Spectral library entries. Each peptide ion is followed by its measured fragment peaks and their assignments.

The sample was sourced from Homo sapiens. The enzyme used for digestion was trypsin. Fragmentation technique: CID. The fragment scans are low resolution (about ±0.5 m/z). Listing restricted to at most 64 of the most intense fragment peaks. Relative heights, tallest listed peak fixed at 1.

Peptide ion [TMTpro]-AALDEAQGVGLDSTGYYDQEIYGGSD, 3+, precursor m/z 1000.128
498.2  0.43 [y5], 530.7  0.22, 531.2  0.23, 580.3  0.27, 580.8  0.21, 581.4  0.12, 608.8  0.16, 611.2  0.13 [y6],
665.3  0.26, 675.3  0.17 [b4], 717.3  0.20, 740.3  0.12 [y7], 804.4  0.19 [b5], 836.5  0.18 [b15-H2O^2], 836.9  0.17, 875.5  0.36 [b6],
889.5  0.11, 895.5  0.17, 901.3  0.15, 925.4  0.23, 926.9  0.26 [b16^2], 927.4  0.27, 934.4  0.13, 950.0  0.11,
951.9  0.16, 952.4  0.17, 956.2  0.24, 956.5  0.13, 959.4  0.13, 960.4  0.16, 966.2  0.11, 968.4  0.13,
974.2  0.35, 978.3  0.16, 982.5  0.76, 983.1  0.18, 983.5  0.40, 984.4  0.11, 1004.6  0.13, 1048.5  0.31,
1060.5  0.16 [b8], 1146.4  0.19 [y10], 1147.4  0.15 [y10 isotope], 1159.6  1.00 [b9], 1160.6  0.73 [b9 isotope], 1161.5  0.14, 1195.0  0.24 [b20^2], 1195.6  0.13,
1229.4  0.13, 1234.5  0.11, 1251.0  0.17, 1251.5  0.61 [b21^2], 1251.9  0.11, 1324.1  0.14, 1329.7  0.17 [b11], 1330.8  0.13 [b11 isotope],
1333.0  0.23, 1333.6  0.29, 1343.5  0.14, 1366.5  0.20 [y12], 1367.6  0.26, 1444.7  0.11 [b12], 1505.6  0.13, 1840.7  0.11
Probability: 99%

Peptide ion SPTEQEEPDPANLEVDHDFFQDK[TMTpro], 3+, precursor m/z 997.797
451.3  0.16 [y1], 543.3  0.06 [b5], 566.3  0.05 [y2], 620.8  0.06, 654.2  0.06 [b6-H2O], 672.3  0.06 [b6], 673.1  0.04, 694.3  0.08 [y3],
732.2  0.06, 783.4  0.12 [b7-H2O or y10-H2O^2], 784.3  0.07, 801.3  0.18 [b7], 802.3  0.10 [b7 isotope], 826.5  0.12, 841.5  0.07 [y4], 849.6  0.07,
876.5  0.06 [b16^2], 893.6  0.08, 905.9  0.05 [y12^2], 906.4  0.06, 909.4  0.05, 937.5  0.07, 955.6  0.66, 956.5  0.05,
958.0  0.06, 958.6  0.07, 979.9  0.09, 980.5  0.21, 981.0  0.08, 981.5  1.00, 982.5  0.07, 986.2  0.04,
988.6  0.07 [y5], 989.5  0.07, 990.0  0.20 [y14^2], 990.5  0.16, 1013.4  0.09 [b9], 1047.9  0.05, 1096.1  0.56 [y16^2], 1096.5  0.76,
1097.0  0.35, 1097.5  0.06, 1097.8  0.05, 1103.6  0.08 [y6], 1104.6  0.05 [y6 isotope], 1151.5  0.09 [y17-H2O^2], 1152.0  0.15, 1152.5  0.07,
1160.6  0.08 [y17^2], 1161.1  0.10, 1161.6  0.06, 1216.5  0.05, 1217.1  0.08, 1225.1  0.05, 1225.6  0.11 [y18^2], 1226.1  0.08,
1240.6  0.06 [y7], 1280.5  0.08, 1281.1  0.11, 1281.6  0.07, 1289.6  0.05, 1345.1  0.05, 1355.7  0.07 [y8], 1529.6  0.04
Probability: 99%

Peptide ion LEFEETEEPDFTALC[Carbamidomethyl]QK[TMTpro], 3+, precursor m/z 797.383
370.2  0.06 [y3^2], 451.4  0.43 [y1], 452.3  0.13 [y1 isotope], 550.4  0.08, 551.3  0.05, 561.3  0.04 [y2-H2O], 562.3  0.06, 564.4  0.05,
579.4  0.22 [y2], 618.2  0.04, 638.4  0.08, 648.2  0.05 [b5], 679.4  0.04, 680.4  0.04, 683.4  0.07, 683.9  0.08,
692.3  1.00 [y9^2], 692.9  0.55, 693.5  0.08, 722.3  0.06, 722.9  0.17, 731.8  0.05, 737.5  0.04, 739.4  0.24 [y3],
740.4  0.08 [y3 isotope], 748.2  0.05, 753.3  0.04, 754.3  0.04, 756.8  0.24 [y10^2], 757.3  0.15, 760.8  0.09 [b13-H2O^2], 761.4  0.12,
777.3  0.04, 779.4  0.36, 780.3  0.24, 783.0  0.04, 785.5  0.17, 788.3  0.06, 788.9  0.04, 826.3  0.04 [b14^2],
852.4  0.04 [y4], 860.4  0.05 [b7-H2O], 871.9  0.05 [y12^2], 872.4  0.05, 878.4  0.17 [b7], 879.4  0.06 [b7 isotope], 919.9  0.05, 920.3  0.07,
920.8  0.06, 927.5  0.04 [y13-H2O^2], 933.4  0.07, 934.4  0.04, 969.9  0.10, 970.6  0.12 [b16^2], 989.4  0.11 [b8-H2O], 990.4  0.04 [b8-H2O isotope],
993.6  0.04, 1007.0  0.04, 1007.5  0.54 [b8], 1008.4  0.21 [b8 isotope], 1365.7  0.04 [y9-H2O], 1366.5  0.04, 1538.7  0.08 [b13], 1651.7  0.04 [b14]
Probability: 99%

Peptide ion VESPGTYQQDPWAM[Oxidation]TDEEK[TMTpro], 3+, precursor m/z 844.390
451.4  0.54 [y1], 527.8  0.08 [y6-H2O^2], 536.7  0.13, 537.3  0.08, 563.3  0.10, 571.3  0.11 [b6], 572.3  0.21 [y7^2], 580.4  0.38 [y2],
581.3  0.08 [y2 isotope], 678.5  0.20, 684.6  0.07, 704.8  0.12 [y9-H2O^2], 705.4  0.10, 709.4  0.31 [y3], 713.9  1.00 [y9^2], 714.4  0.42,
714.9  0.08, 716.4  0.24 [b7-H2O], 718.3  0.08, 733.5  0.12, 734.4  0.64 [b7], 735.4  0.17 [b7 isotope], 762.4  0.11 [y10-H2O^2], 762.9  0.11,
771.4  0.67 [y10^2], 772.0  0.45, 790.4  0.08, 800.5  0.12, 812.4  0.12, 823.3  0.10, 824.5  0.25 [y4], 826.5  0.66,
827.5  0.29, 832.4  0.13, 832.8  0.19, 835.4  0.19 [y11^2], 836.0  0.16, 862.4  0.12 [b8], 890.4  0.16 [y12-H2O^2], 890.9  0.15,
899.4  0.63 [y12^2], 900.1  0.57, 925.5  0.22 [y5], 967.4  0.07 [b17-H2O^2], 972.5  0.12, 976.9  0.08 [b17^2], 981.0  0.30 [y13^2], 981.5  0.25,
990.5  0.47 [b9], 991.4  0.14 [b9 isotope], 1032.0  0.11 [b18-H2O^2 or y14^2], 1041.0  0.15 [b18^2], 1041.5  0.10, 1072.5  0.11 [y6], 1087.5  0.07 [b10-H2O], 1089.5  0.08,
1091.5  0.07, 1105.6  0.64 [b10], 1106.5  0.23 [b10 isotope], 1108.6  0.38 [y16^2], 1109.1  0.32, 1388.7  0.15 [b12], 1389.6  0.08 [b12 isotope], 1459.7  0.12 [b13]
Probability: 99%